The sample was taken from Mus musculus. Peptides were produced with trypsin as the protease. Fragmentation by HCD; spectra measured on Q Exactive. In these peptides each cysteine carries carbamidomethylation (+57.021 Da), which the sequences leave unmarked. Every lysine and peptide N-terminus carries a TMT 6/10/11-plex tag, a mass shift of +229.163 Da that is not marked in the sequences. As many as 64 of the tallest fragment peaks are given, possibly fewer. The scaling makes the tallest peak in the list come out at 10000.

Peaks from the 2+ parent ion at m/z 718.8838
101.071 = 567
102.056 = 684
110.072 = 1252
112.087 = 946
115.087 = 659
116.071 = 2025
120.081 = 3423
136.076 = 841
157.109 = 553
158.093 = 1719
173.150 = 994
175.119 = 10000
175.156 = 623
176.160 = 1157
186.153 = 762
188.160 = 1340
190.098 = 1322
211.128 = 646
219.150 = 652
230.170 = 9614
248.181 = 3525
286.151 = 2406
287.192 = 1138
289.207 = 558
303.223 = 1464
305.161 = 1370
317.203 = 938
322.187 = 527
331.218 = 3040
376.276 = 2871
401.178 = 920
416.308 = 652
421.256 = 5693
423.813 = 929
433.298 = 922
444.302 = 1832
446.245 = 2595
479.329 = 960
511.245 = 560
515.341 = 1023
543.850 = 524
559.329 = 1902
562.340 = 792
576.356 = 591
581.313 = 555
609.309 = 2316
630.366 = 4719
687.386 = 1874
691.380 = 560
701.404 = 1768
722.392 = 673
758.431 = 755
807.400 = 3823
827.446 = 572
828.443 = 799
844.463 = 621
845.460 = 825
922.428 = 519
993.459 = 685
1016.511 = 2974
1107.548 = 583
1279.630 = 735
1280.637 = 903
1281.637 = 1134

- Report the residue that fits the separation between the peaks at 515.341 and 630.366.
  They sit 115.025 apart, and that matches aspartate (D) (residue mass 115.027).

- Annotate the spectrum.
  175.119 (y_1), 322.187 (y_2), 421.256 (y_3), 807.400 (y_7), 922.428 (y_8), 993.459 (y_9), 331.218 (b_1), 444.302 (b_2), 515.341 (b_3), 630.366 (b_4), 701.404 (b_5), 844.463 (b_6), 1016.511 (b_8), 157.109 (y_1-H2O), 158.093 (y_1-NH3), 305.161 (y_2-NH3), 303.223 (a_1), 416.308 (a_2), 112.087 (immonium R-NH3), 120.081 (immonium F), 230.170 (tag ion)

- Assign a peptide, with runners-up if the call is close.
  1. TLADAE[+14.0157]GDVFR: 0.90

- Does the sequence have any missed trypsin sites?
  No site was missed.